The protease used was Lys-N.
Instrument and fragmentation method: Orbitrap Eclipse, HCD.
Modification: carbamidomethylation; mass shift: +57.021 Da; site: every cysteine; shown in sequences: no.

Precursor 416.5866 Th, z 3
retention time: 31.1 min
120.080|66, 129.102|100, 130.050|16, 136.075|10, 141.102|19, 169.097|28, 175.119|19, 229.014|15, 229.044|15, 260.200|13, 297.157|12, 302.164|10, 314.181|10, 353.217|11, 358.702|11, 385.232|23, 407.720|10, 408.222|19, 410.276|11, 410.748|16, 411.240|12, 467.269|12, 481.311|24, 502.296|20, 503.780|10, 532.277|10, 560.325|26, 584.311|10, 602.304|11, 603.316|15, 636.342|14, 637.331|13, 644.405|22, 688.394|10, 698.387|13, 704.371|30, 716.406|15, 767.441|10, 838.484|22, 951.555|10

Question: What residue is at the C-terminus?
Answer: That is leucine or isoleucine (L/I).

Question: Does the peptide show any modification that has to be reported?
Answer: No, none.

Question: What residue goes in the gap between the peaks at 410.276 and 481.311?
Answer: The spacing of 71.035 matches alanine (A), whose residue mass is 71.037.

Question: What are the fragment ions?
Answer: [(260.200, "y2"), (767.441, "y6"), (838.484, "y7"), (951.555, "y8"), (560.325, "y10^2"), (410.276, "b4"), (481.311, "b5"), (636.342, "y5-H2O"), (637.331, "y5-NH3"), (353.217, "b7-NH3^2")]

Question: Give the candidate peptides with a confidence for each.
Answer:
1) KPAIALQEHKL - very strong

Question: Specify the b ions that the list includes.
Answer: b4 and b5.